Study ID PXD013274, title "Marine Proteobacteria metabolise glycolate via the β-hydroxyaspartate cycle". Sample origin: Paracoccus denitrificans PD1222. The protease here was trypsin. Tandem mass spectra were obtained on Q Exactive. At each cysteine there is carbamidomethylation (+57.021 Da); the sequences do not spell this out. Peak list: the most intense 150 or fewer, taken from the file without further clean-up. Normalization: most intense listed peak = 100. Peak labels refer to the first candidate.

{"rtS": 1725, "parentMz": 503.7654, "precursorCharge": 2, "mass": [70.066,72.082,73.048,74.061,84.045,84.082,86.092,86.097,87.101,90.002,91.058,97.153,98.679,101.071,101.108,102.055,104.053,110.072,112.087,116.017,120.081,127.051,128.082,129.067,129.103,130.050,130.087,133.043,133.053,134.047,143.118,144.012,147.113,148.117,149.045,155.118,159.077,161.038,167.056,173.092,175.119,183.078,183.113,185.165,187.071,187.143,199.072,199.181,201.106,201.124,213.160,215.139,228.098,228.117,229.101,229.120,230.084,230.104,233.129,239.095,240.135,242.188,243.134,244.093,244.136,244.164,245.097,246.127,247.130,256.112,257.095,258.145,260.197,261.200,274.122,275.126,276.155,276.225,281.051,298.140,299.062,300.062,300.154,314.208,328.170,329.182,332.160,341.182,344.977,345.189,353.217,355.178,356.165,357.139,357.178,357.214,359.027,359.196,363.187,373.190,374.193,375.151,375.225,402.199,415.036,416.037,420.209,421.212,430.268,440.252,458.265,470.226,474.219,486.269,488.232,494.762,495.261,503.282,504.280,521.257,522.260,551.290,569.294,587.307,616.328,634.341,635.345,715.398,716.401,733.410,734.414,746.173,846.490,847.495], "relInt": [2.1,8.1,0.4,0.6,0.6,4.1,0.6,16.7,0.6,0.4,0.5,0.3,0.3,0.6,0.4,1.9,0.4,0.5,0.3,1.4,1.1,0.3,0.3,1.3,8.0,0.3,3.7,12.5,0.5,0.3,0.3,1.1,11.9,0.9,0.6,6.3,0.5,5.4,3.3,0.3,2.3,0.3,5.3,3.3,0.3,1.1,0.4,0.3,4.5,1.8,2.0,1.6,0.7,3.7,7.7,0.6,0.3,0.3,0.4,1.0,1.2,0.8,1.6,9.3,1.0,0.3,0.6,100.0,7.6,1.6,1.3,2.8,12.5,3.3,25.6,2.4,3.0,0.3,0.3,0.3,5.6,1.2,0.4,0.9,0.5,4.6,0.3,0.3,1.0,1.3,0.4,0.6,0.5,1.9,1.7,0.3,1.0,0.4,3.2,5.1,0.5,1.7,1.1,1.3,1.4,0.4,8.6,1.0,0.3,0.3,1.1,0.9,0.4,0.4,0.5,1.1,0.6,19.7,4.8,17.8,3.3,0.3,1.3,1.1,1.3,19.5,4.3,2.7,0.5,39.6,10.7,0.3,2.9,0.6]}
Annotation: 246.127 a(2)+, 733.410 y(7)+, 274.122 b(2)+, 634.341 y(6)+, 521.257 y(5)+, 86.097 L/I immonium, 133.043 a(1)+, 147.113 y(1)+, 734.414 y(7)+ 13C, 420.209 y(4)+, 72.082 V immonium, 129.103 y(1)-H2O+, 247.130 a(2)+ 13C, 373.190 b(3)+, 635.345 y(6)+ 13C, 84.082 K-NH3 immonium, 130.087 y(1)-NH3+, 522.260 y(5)+ 13C, 185.165 int IV-CO, 363.187 y(3)+, 276.155 y(2)+, 846.490 y(8)+, 258.145 y(2)-H2O+, 715.398 y(7)-H2O+, 275.126 b(2)+ 13C, 213.160 int IV, 102.055 E immonium, 375.151 int TGSE, 256.112 b(2)-H2O+, 215.139 int LT, 616.328 y(6)-H2O+, 402.199 y(4)-H2O+, 187.143 int LT-CO, 494.762 precursor-H2O++, 421.212 y(4)+ 13C, 314.208 int VLT, 148.117 y(1)+ 13C, 495.261 precursor-H2O++ 13C, 84.045 E-H2O immonium, 847.495 y(8)+ 13C, 87.101 L/I immonium 13C, 355.178 b(3)-H2O+, 74.061 T immonium, 716.401 y(7)-H2O+ 13C, 374.193 b(3)+ 13C, 159.077 int TG, 101.108 K immonium, 359.196 int LTGS, 486.269 b(4)+, 134.047 a(1)+ 13C
Possible identities:
* CIVLTGSEK (favoured)
* CIVITGSEK (outside chance)
Leucine and isoleucine cannot be told apart here.